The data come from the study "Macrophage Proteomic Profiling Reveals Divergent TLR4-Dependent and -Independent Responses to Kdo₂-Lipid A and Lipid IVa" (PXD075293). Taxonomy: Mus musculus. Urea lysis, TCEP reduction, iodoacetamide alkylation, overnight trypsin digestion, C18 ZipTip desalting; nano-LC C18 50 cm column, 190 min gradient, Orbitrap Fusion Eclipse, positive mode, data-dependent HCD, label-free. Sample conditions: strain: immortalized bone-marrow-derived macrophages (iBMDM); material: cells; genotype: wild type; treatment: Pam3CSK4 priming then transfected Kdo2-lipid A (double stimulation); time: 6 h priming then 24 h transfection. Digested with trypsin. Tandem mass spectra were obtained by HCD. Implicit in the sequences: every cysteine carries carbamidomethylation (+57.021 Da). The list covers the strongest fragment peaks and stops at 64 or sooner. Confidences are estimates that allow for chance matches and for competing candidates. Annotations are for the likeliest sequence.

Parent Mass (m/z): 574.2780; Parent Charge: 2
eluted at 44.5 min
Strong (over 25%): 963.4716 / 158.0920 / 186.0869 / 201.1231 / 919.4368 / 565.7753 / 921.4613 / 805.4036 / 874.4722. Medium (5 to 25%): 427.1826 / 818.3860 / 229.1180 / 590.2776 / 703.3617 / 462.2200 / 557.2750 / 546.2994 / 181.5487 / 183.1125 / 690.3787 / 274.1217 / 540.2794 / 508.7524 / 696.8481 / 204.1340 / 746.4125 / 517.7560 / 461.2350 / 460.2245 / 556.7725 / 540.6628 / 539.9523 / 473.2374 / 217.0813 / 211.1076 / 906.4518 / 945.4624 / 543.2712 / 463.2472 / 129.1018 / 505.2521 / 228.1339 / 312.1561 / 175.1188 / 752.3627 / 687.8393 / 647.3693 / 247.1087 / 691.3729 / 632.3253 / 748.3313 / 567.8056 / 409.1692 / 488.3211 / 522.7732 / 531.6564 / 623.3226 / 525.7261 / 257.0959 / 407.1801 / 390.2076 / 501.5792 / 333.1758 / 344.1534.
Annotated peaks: 201.1231: a2; 919.4368: y8; 427.1826: b4-H2O; 818.3860: y7; 229.1180: b2; 590.2776: y5; 703.3617: y6; 462.2200: y4; 204.1340: y2; 460.2245: y8^2; 211.1076: b2-H2O; 129.1018: y1-H2O; 312.1561: b3-H2O; 333.1758: y3
Assignment: EVTDLQEEGK
ID confidence: 0.99
Chemical formula: C47H78N12O21 | Precursor mass error: +0.9 ppm | Intensity explained: 25% | Bond coverage: 7 of 9 | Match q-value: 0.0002 | Taxon: Mus musculus